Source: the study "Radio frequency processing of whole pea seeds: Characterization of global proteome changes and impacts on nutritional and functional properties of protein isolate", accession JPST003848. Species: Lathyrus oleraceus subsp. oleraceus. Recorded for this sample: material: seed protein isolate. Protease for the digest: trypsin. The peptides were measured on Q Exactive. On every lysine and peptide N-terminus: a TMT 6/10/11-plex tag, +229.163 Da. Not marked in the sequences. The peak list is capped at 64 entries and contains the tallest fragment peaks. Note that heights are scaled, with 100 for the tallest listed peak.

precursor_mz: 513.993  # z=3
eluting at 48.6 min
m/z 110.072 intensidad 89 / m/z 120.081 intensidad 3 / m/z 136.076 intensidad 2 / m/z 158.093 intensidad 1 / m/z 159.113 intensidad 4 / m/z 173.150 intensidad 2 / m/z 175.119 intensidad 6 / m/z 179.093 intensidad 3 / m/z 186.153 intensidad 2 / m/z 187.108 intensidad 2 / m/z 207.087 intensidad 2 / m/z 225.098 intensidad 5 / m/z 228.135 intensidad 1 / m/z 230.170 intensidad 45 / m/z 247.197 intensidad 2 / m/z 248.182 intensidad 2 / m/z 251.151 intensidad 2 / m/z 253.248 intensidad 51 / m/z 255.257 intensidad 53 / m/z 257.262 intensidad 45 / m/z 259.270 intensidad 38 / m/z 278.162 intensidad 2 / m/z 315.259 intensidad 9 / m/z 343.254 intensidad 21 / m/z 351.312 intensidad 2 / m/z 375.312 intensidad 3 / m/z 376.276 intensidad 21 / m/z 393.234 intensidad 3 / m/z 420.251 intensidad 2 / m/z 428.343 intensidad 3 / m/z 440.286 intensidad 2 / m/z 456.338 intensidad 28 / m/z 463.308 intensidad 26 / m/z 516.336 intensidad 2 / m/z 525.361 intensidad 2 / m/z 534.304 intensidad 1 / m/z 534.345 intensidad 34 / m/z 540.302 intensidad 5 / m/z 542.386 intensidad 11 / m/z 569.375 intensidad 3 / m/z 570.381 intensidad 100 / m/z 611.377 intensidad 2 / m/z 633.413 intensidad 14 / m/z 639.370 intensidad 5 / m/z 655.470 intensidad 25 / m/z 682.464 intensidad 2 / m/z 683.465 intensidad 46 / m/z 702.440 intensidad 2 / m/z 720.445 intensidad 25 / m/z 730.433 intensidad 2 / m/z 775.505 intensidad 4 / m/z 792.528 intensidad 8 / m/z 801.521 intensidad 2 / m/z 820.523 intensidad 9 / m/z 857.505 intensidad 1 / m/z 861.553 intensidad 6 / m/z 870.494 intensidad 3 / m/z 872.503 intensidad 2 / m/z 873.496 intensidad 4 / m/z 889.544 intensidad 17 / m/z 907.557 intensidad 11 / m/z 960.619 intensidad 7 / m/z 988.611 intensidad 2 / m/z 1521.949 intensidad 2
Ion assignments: 376.28 y1 | 463.31 y2 | 534.35 y3 | 633.41 y4 | 720.45 y5 | 857.51 y6 | 343.25 b1 | 456.34 b2 | 570.38 b3 | 683.47 b4 | 820.52 b5 | 907.56 b6 | 516.34 y3-H2O | 702.44 y5-H2O | 420.25 y6-H2O++ | 534.30 y8-NH3++ | 889.54 b6-H2O | 988.61 b7-H2O | 315.26 a1 | 428.34 a2 | 542.39 a3 | 655.47 a4 | 792.53 a5 | 159.11 int. SV-CO | 187.11 int. SV | 207.09 int. HS-H2O | 225.10 int. HS | 228.14 int. LN | 251.15 int. LH | 110.07 immonium H | 230.17 cleaved tag
Likeliest peptide: LLNLHSVASK
Confidence: 0.99
Formula: C64[13C]8H124N16[15N]2O18
Cleavages seen: 9 of 9
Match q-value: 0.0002
Precursor neutral mass: 1538.957 Da